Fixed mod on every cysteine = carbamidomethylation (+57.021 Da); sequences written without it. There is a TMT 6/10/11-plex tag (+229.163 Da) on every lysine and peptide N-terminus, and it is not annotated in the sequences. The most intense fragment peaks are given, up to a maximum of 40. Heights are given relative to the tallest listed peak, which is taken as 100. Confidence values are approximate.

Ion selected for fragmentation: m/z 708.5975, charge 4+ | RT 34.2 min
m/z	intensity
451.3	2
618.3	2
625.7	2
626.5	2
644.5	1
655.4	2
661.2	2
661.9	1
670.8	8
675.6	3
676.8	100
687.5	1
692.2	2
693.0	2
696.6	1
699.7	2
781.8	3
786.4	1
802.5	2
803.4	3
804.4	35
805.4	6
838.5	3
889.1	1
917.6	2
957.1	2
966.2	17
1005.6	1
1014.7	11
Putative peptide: TLSSGEPPGTLTSAM(ox)THDEDLDRR
Confidence: good
Lower-ranked matches: none
Mods: oxidation on M15 | Molecular formula: C113[13C]4H192N33[15N]O45S | Theoretical neutral mass: 2830.3606 Da | Mass error: +0.1 ppm | Explained intensity: 82% | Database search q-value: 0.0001 | Protein's organism: Homo sapiens
Fragment matches:
675.6,b(5)
676.8,y(18)³⁺ or b(12)-H2O²⁺
781.8,y(13)²⁺
803.4,y(6)
804.4,b(6)
805.4,b(6)+i
917.6,y(16)²⁺
966.2,y(17)²⁺
1014.7,y(18)²⁺

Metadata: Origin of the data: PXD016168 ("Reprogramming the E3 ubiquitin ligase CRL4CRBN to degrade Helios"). Taxon: Homo sapiens. Recorded for this sample: run type: fraction series; strain: Jurkat; material: cells; health: T-cell acute lymphoblastic leukemia cell line; time: 4 hours; tmt channels: vehicle (DMSO) x3, ALV1 1 µM, ALV2 1 µM; fraction: 3. Cleaved with trypsin. Instrument and fragmentation method: Orbitrap Fusion Lumos, CID. Low-resolution MS/MS; allow 0.5 m/z on fragment masses.